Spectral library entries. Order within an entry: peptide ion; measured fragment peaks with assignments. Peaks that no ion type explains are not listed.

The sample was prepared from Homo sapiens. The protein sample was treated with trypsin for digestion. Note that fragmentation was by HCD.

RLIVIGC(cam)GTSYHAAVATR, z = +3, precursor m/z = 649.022
110.07 999 imm H
133.04 98 imm C(cam)
136.08 522 imm Y
158.09 85 y1-NH3+
175.12 391 y1+
209.10 80 HA internal
347.20 59 y3+
363.21 186 y7++
446.27 94 y4+
482.35 175 b4+
517.31 340 y5+
588.35 616 y6+
595.43 164 b5+
652.45 94 b6+
725.41 322 y7+
869.51 67 b8+
888.46 92 y8+
975.50 87 y9+
1029.59 71 a10+
1039.58 78 b10-H2O+
1057.59 99 b10+
1192.66 187 a11+
1220.65 144 b11+
How sure: 0.99

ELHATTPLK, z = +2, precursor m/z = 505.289
110.07 717 imm H
129.10 589 y1-H2O+
130.09 560 y1-NH3+
147.11 789 y1+
209.10 297 HA internal
211.15 120 PL internal
215.14 363 a2+
251.15 122 LH internal
260.20 136 y2+
357.25 961 y3+
362.18 787 b3-H2O+
380.19 401 b3+
384.23 643 y7++
411.20 159 HATT internal
433.22 273 b4-H2O+
451.23 133 b4+
458.30 159 y4+
496.28 346 precursor-H2O++
534.27 180 b5-H2O+
559.35 395 y5+
630.38 999 y6+
635.32 436 b6-H2O+
653.33 157 b6+
767.44 277 y7+
How sure: 0.99